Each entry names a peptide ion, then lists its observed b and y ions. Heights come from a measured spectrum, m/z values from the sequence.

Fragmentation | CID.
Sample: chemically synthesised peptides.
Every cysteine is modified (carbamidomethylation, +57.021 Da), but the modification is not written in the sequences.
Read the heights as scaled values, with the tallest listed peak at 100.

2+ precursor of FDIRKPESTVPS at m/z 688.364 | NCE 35
203.103,15 <y2>
263.103,4 <b2>
302.171,2 <y3>
376.187,1 <b3>
443.743,3 <b7(2+)>
487.259,4 <b8(2+)>
532.288,9 <b4>
537.783,2 <b9(2+)>
557.317,100 <y10(2+)>
587.317,87 <b10(2+)>
635.843,9 <b11(2+)>
660.383,8 <b5>
716.346,2 <y7>
844.441,2 <y8>
886.478,7 <b7>
973.510,3 <b8>
1074.558,2 <b9>
1173.626,60 <b10>

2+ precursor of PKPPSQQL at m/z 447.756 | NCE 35
226.155,39 <b2>
260.160,2 <y2>
318.179,4 <b6(2+)>
382.208,22 <b7(2+)>
399.229,2 <y7(2+)>
420.261,14 <b4>
572.304,2 <y5>
635.351,5 <b6>
669.357,100 <y6>
763.410,2 <b7>
797.452,2 <y7>

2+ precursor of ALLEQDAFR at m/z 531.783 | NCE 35
175.119,3 <y1>
185.128,15 <b2>
298.213,14 <b3>
322.187,12 <y2>
393.224,8 <y3>
427.255,13 <b4>
439.722,100 <y7(2+)>
496.264,6 <y8(2+)>
508.251,20 <y4>
555.314,5 <b5>
636.310,47 <y5>
670.341,4 <b6>
741.378,6 <b7>
765.353,59 <y6>
878.437,59 <y7>
888.446,5 <b8>

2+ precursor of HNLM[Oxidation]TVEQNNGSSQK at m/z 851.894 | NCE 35
252.109,16 <b2>
362.203,8 <y3>
365.193,12 <b3>
449.235,8 <y4>
506.257,12 <y5>
512.229,16 <b4>
613.276,4 <b5>
620.300,20 <y6>
712.345,44 <b6>
734.343,40 <y7>
783.365,8 <y14(2+)>
841.387,24 <b7>
862.401,28 <y8>
969.446,20 <b8>
991.444,100 <y9>
1083.489,16 <b9>
1090.512,24 <y10>
1191.560,48 <y11>
1197.532,12 <b10>
1254.553,8 <b11>
1338.595,36 <y12>
1341.585,8 <b12>
1428.617,4 <b13>
1451.679,48 <y13>
1565.722,12 <y14>

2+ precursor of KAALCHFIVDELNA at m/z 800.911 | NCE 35
317.182,2 <y3>
384.261,2 <b4>
446.225,2 <y4>
471.255,2 <b8(2+)>
520.789,2 <b9(2+)>
544.291,5 <b5>
561.251,4 <y5>
578.303,13 <b10(2+)>
642.824,45 <b11(2+)>
660.320,6 <y6>
681.350,8 <b6>
699.366,89 <b12(2+)>
701.345,2 <y12(2+)>
736.864,1 <y13(2+)>
756.387,100 <b13(2+)>
773.404,5 <y7>
828.419,8 <b7>
920.472,3 <y8>
941.503,24 <b8>
1040.571,28 <b9>
1057.531,4 <y9>
1155.598,14 <b10>
1217.562,3 <y10>
1284.641,9 <b11>
1330.646,1 <y11>
1397.725,10 <b12>
1401.683,1 <y12>

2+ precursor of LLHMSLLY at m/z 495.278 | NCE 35
182.081,44 <y1>
295.165,11 <y2>
348.199,1 <b6(2+)>
364.234,2 <b3>
382.194,2 <y6(2+)>
404.741,15 <b7(2+)>
582.307,2 <b5>
626.322,1 <y5>
695.391,22 <b6>
808.475,100 <b7>